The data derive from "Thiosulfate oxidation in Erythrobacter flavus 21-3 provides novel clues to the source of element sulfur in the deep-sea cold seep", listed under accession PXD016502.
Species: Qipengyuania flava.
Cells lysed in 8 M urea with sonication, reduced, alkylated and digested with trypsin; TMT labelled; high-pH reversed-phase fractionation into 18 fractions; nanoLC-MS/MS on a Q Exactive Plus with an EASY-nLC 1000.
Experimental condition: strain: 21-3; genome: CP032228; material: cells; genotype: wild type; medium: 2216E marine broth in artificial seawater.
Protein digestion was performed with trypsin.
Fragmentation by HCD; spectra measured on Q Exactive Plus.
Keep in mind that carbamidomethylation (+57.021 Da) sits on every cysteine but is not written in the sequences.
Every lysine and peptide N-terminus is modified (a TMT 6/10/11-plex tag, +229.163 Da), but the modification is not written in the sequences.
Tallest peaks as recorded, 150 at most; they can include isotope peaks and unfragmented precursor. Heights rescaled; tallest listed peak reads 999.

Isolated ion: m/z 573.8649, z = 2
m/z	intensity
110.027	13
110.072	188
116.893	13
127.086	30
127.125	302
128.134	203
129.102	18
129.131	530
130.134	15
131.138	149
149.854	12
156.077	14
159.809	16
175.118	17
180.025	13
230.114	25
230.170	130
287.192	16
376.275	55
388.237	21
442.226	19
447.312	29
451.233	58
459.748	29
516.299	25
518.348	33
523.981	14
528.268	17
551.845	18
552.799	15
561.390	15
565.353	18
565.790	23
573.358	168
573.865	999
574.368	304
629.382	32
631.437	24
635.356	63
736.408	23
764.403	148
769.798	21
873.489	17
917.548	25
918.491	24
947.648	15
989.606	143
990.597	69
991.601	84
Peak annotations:
mz,ion
376.275,y1
447.312,y2
518.348,y3
631.437,y4
287.192,b1
388.237,b2
516.299,b3
629.382,b4
565.353,prec-NH3++
573.865,prec++
230.170,whole tag
127.125,reporter ion
128.134,reporter ion
129.131,reporter ion
130.134,reporter ion
131.138,reporter ion
574.368,prec++ isotope
First choice: GTQLAAK
Chance of being right: 99%
Molecular formula: C45[13C]8H93N11[15N]2O14
Intensity explained: 68%
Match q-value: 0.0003
Protein match: Amidohydrolase (D0Y83_02290, A0A5P6N884)
Protein positions: 419-425